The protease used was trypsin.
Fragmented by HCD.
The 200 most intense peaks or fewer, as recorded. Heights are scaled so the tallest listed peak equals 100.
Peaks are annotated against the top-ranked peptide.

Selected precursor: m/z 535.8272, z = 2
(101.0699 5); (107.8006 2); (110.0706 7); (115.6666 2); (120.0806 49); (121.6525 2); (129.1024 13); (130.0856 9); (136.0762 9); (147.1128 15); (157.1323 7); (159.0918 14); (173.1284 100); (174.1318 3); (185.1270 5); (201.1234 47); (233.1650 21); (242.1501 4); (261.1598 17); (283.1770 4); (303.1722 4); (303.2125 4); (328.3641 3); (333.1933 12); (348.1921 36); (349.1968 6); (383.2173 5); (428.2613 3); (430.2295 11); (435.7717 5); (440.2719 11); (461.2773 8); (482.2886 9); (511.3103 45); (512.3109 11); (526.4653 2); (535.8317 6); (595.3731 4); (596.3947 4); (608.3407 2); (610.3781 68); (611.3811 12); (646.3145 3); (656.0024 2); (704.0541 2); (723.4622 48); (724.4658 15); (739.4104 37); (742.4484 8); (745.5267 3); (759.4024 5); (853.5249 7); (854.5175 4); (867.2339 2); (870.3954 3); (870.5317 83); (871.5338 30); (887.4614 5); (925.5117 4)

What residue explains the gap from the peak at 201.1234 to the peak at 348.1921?
Taking the difference yields 147.0687, in agreement with phenylalanine (F), residue mass 147.0684.

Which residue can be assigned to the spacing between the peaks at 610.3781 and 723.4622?
The spacing comes out at 113.0841. That corresponds to leucine or isoleucine (L/I), residue mass 113.0841.

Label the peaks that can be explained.
- y1, 147.1128
- y2, 303.2125
- y3, 440.2719
- y4, 511.3103
- y5, 610.3781
- y6, 723.4622
- y7, 870.5317
- y7^2, 435.7717
- b2, 201.1234
- b3, 348.1921
- b4, 461.2773
- y1-H2O, 129.1024
- y1-NH3, 130.0856
- a2, 173.1284
- int. IF-CO, 233.1650
- int. IF, 261.1598
- Imm-H, 110.0706
- Imm-F, 120.0806
- a2 M+1, 174.1318
- b3 M+1, 349.1968
- y4 M+1, 512.3109
- y5 M+1, 611.3811
- y6 M+1, 724.4658
- y7 M+1, 871.5338

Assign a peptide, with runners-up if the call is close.
SIFLVAHRK
Certainty: 99%